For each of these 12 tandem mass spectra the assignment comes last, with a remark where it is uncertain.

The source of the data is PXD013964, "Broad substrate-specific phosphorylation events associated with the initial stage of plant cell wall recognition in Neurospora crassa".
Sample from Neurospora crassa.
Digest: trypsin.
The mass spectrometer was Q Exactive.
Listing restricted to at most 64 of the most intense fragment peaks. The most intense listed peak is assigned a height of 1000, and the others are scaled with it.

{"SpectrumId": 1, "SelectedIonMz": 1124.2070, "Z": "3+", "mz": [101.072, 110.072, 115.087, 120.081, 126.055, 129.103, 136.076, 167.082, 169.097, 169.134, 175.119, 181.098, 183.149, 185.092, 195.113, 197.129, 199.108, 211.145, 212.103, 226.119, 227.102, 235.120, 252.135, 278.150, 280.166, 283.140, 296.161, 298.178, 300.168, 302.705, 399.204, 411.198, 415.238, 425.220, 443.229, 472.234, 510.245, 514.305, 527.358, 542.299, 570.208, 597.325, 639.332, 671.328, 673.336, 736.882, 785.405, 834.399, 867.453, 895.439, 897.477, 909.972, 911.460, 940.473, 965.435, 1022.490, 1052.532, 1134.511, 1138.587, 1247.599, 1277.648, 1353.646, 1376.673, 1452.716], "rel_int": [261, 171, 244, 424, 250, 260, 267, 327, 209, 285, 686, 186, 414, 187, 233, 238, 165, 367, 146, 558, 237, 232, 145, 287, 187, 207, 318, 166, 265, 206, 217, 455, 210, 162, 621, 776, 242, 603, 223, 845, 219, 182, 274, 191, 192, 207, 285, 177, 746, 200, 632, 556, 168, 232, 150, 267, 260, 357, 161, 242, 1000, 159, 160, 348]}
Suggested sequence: RTLSSPFDDDIPSIASPPPGT[+79.9663]PGSPPTVNVDR picked at isotope +1
Estimated probability: 0.75
Runners-up: RTLSSPFDDDIPSIASPPPGTPGS[+79.9663]PPTVNVDR picked at isotope +1 0.10
The doubt is over which residue is modified.
Taxon: Neurospora crassa
Peak annotations, assuming the first: imm(F) at 120.08; y1 at 175.12; y3(2+) at 195.11; y4(2+) at 252.14; internal PPT-H2O at 278.15; internal IPS-H2O at 280.17; internal PPT at 296.16; internal IPS at 298.18; b9(2+) at 510.25; y15-H3PO4(2+) at 736.88; y16-H3PO4(2+) at 785.41; y16(2+) at 834.40; y8 at 897.48; b18-NH3(2+) at 940.47; b10 at 1134.51; y11 at 1138.59; b11 at 1247.60

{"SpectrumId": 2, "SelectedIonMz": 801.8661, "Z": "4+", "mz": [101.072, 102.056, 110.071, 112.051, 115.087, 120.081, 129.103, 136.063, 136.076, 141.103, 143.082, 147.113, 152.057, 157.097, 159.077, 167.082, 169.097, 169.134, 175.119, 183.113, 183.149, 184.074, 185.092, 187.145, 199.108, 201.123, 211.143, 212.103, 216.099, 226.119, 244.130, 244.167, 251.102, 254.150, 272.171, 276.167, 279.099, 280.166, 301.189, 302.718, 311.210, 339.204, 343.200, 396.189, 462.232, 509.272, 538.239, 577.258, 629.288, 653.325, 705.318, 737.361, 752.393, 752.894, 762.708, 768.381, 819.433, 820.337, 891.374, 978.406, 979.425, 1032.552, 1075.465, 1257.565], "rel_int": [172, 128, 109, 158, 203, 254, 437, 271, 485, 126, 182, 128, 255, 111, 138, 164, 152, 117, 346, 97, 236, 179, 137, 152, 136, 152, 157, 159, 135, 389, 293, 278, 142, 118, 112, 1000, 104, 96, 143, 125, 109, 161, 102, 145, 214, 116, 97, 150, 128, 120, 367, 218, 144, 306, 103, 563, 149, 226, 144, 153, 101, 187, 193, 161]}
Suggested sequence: AATISTPLSASNGLDYASQLS[+79.9663]PSADGADADTR picked at isotope +1
Estimated probability: 0.70
Runners-up: AATIST[+79.9663]PLSASNGLDYASQLSPSADGADADTR picked at isotope +1 0.10
The doubt is over which residue is modified.
Peak annotations, assuming the first: imm(Q) at 101.07; a2 at 115.09; imm(Y) at 136.08; b2 at 143.08; y1 at 175.12; b3-H2O at 226.12; b3 at 244.13; y2 at 276.17; b4-H2O at 339.20; y4 at 462.23; y11(2+) at 538.24; y5 at 577.26; y13-H3PO4(2+) at 629.29; y7 at 705.32; y8 at 820.34; y9 at 891.37; y10 at 978.41; y11 at 1075.47; y13-H3PO4 at 1257.57

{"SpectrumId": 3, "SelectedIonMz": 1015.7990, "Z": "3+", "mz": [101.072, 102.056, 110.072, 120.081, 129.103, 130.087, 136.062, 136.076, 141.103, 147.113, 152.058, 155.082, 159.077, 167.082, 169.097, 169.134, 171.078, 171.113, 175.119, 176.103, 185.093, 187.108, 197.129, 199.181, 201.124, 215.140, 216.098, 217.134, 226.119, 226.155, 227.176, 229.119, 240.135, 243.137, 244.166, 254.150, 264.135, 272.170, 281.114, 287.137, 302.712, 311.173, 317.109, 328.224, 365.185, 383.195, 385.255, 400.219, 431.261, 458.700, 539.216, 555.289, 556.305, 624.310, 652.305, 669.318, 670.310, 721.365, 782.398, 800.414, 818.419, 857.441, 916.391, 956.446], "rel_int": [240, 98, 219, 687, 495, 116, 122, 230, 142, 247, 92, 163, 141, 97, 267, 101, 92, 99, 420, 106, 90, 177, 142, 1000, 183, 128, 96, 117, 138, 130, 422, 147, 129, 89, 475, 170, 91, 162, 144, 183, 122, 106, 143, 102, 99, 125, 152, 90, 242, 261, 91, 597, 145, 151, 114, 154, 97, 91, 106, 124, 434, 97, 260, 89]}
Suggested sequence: DSNVGTIIIDSPAVDQGPFSDPPS[+79.9663]PPADR picked at isotope +1
Estimated probability: 0.85
Runners-up: DSNVGTIIIDSPAVDQ[+0.9840]GPFSDPPS[+79.9663]PPADR 0.05
The extra dalton could be deamidation or an isotope peak.
Calculated mass: 3043.3812 Da | Taxon: Neurospora crassa
Peak annotations, assuming the first: imm(Q) at 101.07; imm(F) at 120.08; y1 at 175.12; b3 at 317.11; internal TII at 328.22; internal PAVD at 383.20; y8(2+) at 458.70; y5 at 555.29; y6-H3PO4 at 624.31; b7-H2O at 669.32; b7-NH3 at 670.31; y7-H3PO4 at 721.37; b8-H2O at 782.40; b8 at 800.41; y8-H3PO4 at 818.42; y8 at 916.39

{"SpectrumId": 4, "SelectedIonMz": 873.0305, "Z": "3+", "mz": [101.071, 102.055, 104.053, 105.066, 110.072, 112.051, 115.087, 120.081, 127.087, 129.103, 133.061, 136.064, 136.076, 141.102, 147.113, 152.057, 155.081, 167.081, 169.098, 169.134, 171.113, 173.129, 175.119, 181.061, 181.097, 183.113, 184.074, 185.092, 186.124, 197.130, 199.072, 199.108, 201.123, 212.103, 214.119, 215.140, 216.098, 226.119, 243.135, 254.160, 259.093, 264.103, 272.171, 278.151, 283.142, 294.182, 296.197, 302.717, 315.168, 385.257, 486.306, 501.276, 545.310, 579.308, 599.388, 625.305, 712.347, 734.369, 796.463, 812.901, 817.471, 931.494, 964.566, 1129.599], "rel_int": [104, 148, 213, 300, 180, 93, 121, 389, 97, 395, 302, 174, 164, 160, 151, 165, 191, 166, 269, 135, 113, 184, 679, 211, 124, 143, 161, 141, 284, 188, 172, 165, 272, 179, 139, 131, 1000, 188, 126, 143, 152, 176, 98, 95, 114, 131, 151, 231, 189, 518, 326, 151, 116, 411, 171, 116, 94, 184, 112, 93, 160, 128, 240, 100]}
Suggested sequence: none found

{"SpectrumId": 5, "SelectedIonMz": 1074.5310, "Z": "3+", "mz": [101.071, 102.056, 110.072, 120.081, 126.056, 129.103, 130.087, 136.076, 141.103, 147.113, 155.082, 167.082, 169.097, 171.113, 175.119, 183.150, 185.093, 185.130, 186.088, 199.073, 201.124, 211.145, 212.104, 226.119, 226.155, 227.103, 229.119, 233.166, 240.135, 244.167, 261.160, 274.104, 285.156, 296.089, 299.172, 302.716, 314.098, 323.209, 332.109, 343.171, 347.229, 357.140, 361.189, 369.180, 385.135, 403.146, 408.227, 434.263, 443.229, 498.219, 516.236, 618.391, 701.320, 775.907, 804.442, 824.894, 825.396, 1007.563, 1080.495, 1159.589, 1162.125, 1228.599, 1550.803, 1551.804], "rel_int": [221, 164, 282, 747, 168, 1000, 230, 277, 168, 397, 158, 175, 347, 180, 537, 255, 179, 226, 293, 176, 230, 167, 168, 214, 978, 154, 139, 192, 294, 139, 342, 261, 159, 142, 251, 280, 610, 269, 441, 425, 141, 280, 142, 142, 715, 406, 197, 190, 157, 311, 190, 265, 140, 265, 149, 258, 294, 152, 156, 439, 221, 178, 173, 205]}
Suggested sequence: ESDALGQVATFNLPKPPKS[+79.9663]PEEADLASSLK picked at isotope +2
Estimated probability: 0.45
Runners-up: ESDALGQVATFN[+0.9840]LPKPPKS[+79.9663]PEEADLASSLK picked at isotope +1 0.45
The extra dalton could be deamidation or an isotope peak.
Taxon: Neurospora crassa
Peak annotations, assuming the first: imm(Q) at 101.07; a1 at 102.06; imm(F) at 120.08; y1-H2O at 129.10; y1-NH3 at 130.09; y1 at 147.11; b2-H2O at 199.07; internal SDA at 274.10; internal GQV at 285.16; internal LGQ at 299.17; b3-H2O at 314.10; internal PKP at 323.21; b3 at 332.11; y3 at 347.23; b4-H2O at 385.14; b4 at 403.15; y4 at 434.26; b5-H2O at 498.22; b5 at 516.24; y6 at 618.39; b7 at 701.32; y15-H3PO4(2+) at 775.91; y8 at 804.44; y15(2+) at 824.89; y15(2+)+i at 825.40; y11 at 1159.59; y12-H3PO4 at 1228.60; y15-H3PO4 at 1550.80; y15-H3PO4+i at 1551.80

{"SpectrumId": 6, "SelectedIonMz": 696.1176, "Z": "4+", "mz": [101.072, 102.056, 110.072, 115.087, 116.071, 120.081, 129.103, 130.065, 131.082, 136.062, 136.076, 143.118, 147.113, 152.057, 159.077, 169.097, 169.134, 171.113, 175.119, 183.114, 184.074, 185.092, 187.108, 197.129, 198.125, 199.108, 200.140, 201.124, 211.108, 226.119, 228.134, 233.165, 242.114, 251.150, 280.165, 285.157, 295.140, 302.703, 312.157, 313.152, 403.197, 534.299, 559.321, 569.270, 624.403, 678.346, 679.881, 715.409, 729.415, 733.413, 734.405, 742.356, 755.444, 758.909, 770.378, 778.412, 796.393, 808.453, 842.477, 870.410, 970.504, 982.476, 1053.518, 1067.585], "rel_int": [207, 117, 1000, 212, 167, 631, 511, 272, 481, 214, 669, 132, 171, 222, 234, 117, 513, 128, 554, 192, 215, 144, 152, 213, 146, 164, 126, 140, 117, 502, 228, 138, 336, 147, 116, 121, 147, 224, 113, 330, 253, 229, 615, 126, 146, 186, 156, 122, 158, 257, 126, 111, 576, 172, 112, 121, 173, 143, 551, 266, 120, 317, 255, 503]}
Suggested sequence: SAT[+79.9663]LDAASKRPVISHVPQSPVPSSIR picked at isotope +1
Estimated probability: 0.40
Runners-up: SATLDAASKRPVIS[+79.9663]HVPQSPVPSSIR picked at isotope +1 0.20; SATLDAAS[+79.9663]KRPVISHVPQSPVPSSIR picked at isotope +1 0.20; S[+79.9663]ATLDAASKRPVISHVPQSPVPSSIR picked at isotope +1 0.05
The doubt is over which residue is modified.
Taxon: Neurospora crassa
Peak annotations, assuming the first: imm(Q) at 101.07; imm(H) at 110.07; a2 at 131.08; b2 at 159.08; y1 at 175.12; b3-H3PO4 at 242.11; y5(2+) at 280.17; internal PQS-H2O at 295.14; internal PQS at 313.15; y10(2+) at 534.30; y5 at 559.32; y7 at 755.44; b16-H3PO4(2+) at 808.45; y8 at 842.48; b20-NH3(2+) at 1053.52; y10 at 1067.59

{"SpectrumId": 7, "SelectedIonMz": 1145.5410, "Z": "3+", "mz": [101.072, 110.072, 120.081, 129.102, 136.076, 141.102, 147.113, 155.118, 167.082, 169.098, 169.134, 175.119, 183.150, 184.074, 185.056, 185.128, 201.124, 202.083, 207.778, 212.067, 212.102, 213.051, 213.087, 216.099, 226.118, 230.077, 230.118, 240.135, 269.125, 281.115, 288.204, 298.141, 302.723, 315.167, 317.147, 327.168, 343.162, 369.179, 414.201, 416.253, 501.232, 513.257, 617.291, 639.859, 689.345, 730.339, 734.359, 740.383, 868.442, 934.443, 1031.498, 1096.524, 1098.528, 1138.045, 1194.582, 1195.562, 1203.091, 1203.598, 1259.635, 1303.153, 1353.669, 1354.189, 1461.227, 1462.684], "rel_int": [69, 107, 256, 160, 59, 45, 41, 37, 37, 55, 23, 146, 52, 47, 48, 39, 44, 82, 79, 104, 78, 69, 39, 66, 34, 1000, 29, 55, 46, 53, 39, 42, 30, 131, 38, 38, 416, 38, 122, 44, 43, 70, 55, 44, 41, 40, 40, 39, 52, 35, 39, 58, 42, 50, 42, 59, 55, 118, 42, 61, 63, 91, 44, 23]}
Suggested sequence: DNIASQTSILPVVEEAAEGRSS[+79.9663]TEQQVHNSR picked at isotope +2
Estimated probability: 0.55
Runners-up: DNIASQTSILPVVEEAAEGRS[+79.9663]STEQQVHNSR picked at isotope +2 0.40
The doubt is over which residue is modified.
Taxon: Neurospora crassa
Peak annotations, assuming the first: imm(Q) at 101.07; imm(H) at 110.07; y1 at 175.12; internal IA at 185.13; internal SI at 201.12; a2 at 202.08; b2-H2O at 212.07; b2-NH3 at 213.05; internal SQ at 216.10; b2 at 230.08; a3 at 315.17; internal SQT at 317.15; b3 at 343.16; b4 at 414.20; b5 at 501.23; y4 at 513.26; b7 at 730.34; y13-H3PO4(2+) at 734.36; y6 at 740.38; y7 at 868.44; y17-H3PO4(2+) at 934.44; y9 at 1098.53; y21(2+) at 1195.56; y22-H3PO4(2+) at 1203.09; y22-H3PO4(2+)+i at 1203.60; y23-H3PO4(2+) at 1259.64; y24-H3PO4(2+) at 1303.15; y25-H3PO4(2+) at 1353.67; y27-H3PO4(2+) at 1461.23

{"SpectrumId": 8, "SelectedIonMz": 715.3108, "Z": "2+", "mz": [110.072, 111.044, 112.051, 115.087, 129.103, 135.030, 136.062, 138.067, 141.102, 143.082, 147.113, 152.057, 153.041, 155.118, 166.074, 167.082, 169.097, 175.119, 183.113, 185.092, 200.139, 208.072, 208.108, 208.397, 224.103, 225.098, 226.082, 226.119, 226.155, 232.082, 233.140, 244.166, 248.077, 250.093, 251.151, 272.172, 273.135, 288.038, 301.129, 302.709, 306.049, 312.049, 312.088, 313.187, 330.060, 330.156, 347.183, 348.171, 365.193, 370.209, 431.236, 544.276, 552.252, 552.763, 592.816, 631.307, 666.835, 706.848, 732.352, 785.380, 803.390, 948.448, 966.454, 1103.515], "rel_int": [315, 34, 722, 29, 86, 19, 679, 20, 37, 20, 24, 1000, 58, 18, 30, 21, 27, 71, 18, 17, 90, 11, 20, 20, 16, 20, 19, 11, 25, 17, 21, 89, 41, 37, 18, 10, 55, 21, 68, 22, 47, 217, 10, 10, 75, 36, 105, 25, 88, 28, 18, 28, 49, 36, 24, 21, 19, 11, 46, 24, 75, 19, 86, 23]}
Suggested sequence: NIHYATSSSGS[+79.9663]PK picked at isotope +1
Estimated probability: 0.85
Calculated mass: 1427.6082 Da | Taxon: Neurospora crassa
Peak annotations: imm(H) at 110.07; y1-H2O at 129.10; y1 at 147.11; a2 at 200.14; y2-H2O at 226.16; y2 at 244.17; y3-H3PO4 at 313.19; b3-H2O at 347.18; b3-NH3 at 348.17; b3 at 365.19; y4-H3PO4 at 370.21; y6-H3PO4 at 544.28; y11-H3PO4(2+) at 552.25; y7-H3PO4 at 631.31; y8-H3PO4 at 732.35; y9-H3PO4 at 803.39; y10-H3PO4 at 966.45; y11-H3PO4 at 1103.52

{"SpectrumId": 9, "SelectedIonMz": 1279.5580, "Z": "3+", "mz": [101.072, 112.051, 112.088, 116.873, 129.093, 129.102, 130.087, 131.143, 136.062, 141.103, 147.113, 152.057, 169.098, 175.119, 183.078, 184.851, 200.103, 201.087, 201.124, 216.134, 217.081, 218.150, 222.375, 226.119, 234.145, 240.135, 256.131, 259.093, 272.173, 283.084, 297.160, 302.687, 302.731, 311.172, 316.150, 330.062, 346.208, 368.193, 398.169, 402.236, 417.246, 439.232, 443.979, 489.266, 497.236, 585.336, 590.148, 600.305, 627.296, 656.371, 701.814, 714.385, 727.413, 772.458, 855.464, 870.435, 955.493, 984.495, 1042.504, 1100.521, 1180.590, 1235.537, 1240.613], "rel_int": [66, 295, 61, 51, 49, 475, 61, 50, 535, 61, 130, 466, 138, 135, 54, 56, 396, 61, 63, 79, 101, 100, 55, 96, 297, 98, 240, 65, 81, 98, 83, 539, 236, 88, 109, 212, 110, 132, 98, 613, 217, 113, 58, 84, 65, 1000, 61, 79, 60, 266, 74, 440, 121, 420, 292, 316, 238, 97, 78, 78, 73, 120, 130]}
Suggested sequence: LSVDETKPAPAAANGNDSDAES[+79.9663]GDEEAEEGAAAPAAGAAK picked at isotope +2
Estimated probability: 0.25
Runners-up: LSVDET[+79.9663]KPAPAAANGNDSDAESGDEEAEEGAAAPAAGAAK picked at isotope +2 0.25; LSVDETKPAPAAANGNDS[+79.9663]DAESGDEEAEEGAAAPAAGAAK picked at isotope +2 0.20; AQSEVTQNGVNYHDDDDLS[+79.9663]SPRSPTSPGSPGASPASK picked at isotope +1 0.10; LS[+79.9663]VDETKPAPAAANGNDSDAESGDEEAEEGAAAPAAGAAK picked at isotope +2 0.10
Peak annotations, assuming the first: y1-H2O at 129.10; y1-NH3 at 130.09; y1 at 147.11; internal GAA at 200.10; b2 at 201.12; y2 at 218.15; internal APA at 240.14; internal APAA at 311.17; y4 at 346.21; internal PAAGA at 368.19; y5 at 417.25; internal PAAGAA at 439.23; y7 at 585.34; b6-H2O at 627.30; y8 at 656.37; y9 at 727.41; y11 at 855.46

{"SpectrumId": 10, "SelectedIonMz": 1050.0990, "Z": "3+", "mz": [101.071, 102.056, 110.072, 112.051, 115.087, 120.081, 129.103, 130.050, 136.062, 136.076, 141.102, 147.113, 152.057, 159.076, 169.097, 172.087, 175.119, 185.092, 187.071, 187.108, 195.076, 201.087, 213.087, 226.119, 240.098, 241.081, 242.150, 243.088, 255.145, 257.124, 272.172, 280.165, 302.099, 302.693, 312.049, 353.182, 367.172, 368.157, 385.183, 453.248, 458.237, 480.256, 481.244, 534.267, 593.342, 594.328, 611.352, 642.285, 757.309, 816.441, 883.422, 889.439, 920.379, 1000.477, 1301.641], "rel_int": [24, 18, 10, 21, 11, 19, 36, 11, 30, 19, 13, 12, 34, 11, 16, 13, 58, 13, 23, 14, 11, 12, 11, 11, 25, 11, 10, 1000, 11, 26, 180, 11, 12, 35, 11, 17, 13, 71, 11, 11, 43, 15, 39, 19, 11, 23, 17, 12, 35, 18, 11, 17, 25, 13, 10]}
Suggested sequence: QQQLLLEAAGGEDGEDAEM[+15.9949]QYDS[+79.9663]DGEPR picked at isotope +1
Estimated probability: 0.90
Calculated mass: 3146.2660 Da | Taxon: Neurospora crassa
Peak annotations: a1 at 101.07; imm(E) at 102.06; imm(Y) at 136.08; y1 at 175.12; b2-NH3 at 240.10; y2-NH3 at 255.15; b2 at 257.12; y2 at 272.17; internal GED at 302.10; b3-H2O at 367.17; b3-NH3 at 368.16; b3 at 385.18; y4 at 458.24; b4-H2O at 480.26; b4-NH3 at 481.24; b5-H2O at 593.34; b5-NH3 at 594.33; b5 at 611.35; y6-H3PO4 at 642.29; y7-H3PO4 at 757.31; y8-H3PO4 at 920.38

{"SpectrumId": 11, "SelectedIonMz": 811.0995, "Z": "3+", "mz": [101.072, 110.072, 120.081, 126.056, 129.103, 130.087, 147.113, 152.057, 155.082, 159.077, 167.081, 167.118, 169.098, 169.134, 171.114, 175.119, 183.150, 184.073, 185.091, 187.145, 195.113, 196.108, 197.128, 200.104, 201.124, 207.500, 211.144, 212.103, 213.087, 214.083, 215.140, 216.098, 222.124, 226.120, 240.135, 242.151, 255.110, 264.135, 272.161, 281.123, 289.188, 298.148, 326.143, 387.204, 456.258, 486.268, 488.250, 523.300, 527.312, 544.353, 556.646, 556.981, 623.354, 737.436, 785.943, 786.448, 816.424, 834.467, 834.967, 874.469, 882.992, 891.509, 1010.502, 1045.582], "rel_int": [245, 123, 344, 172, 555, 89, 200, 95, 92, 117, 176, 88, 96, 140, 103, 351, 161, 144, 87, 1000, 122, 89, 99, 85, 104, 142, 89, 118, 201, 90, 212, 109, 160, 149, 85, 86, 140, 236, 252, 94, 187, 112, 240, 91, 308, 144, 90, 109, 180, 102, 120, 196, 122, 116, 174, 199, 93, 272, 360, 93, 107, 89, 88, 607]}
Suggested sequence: not identified

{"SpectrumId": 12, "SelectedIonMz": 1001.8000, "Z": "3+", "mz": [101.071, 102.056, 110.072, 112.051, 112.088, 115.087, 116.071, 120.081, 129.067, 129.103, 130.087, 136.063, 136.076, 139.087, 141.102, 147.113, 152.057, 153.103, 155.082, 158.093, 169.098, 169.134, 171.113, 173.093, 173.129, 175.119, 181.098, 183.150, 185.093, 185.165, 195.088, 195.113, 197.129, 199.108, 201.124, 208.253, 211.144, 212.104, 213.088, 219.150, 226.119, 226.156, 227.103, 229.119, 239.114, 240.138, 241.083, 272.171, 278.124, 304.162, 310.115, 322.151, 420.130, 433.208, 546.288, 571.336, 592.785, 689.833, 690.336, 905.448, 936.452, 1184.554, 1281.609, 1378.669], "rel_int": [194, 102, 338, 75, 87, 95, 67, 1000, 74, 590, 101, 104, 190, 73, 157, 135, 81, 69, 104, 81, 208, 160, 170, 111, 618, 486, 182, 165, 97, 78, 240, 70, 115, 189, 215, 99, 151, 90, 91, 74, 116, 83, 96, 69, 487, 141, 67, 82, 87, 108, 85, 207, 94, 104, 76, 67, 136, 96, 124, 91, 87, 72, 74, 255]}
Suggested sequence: THT[+79.9663]PVDATQAHAGQKPPPPQINSDEER picked at isotope +2
Estimated probability: 0.85
Calculated mass: 3000.3727 Da | Taxon: Neurospora crassa
Peak annotations: imm(Q) at 101.07; imm(E) at 102.06; imm(H) at 110.07; imm(R-NH3) at 112.09; y1-NH3 at 158.09; y1 at 175.12; b2 at 239.11; y2 at 304.16; b3-H3PO4 at 322.15; b3 at 420.13; y3 at 433.21; y10(2+) at 592.79; y12(2+) at 689.83; y12(2+)+i at 690.34; y10 at 1184.55; y11 at 1281.61; y12 at 1378.67